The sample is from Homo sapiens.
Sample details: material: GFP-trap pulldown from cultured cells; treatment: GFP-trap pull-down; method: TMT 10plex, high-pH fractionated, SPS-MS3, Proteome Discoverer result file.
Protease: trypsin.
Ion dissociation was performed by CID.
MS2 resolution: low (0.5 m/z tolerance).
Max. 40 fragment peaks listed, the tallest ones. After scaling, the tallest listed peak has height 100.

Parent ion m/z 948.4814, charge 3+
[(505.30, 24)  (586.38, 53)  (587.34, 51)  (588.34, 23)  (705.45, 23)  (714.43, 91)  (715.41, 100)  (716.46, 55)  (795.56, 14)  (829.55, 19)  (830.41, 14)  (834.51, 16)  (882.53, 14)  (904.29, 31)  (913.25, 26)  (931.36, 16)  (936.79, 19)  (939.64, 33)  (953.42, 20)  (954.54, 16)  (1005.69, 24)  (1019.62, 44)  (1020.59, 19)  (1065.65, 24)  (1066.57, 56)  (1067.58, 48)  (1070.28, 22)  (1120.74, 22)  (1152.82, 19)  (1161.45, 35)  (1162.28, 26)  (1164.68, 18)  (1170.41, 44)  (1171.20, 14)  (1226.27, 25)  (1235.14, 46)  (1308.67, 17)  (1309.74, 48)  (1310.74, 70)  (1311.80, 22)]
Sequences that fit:
  QDK[TMT6plex]AEAFVNTWSSMGQETVEK[TMT6plex] (80%)
  none of these (20%)
What each peak is: 1019.62 is y7 | 1170.41 is b19^2 | 913.25 is y14^2 or b14^2 | 1005.69 is b16^2 | 505.30 is y2 | 705.45 is y4 | 1120.74 is b18^2 | 1070.28 is b17^2 | 1020.59 is y7 isotope | 834.51 is y5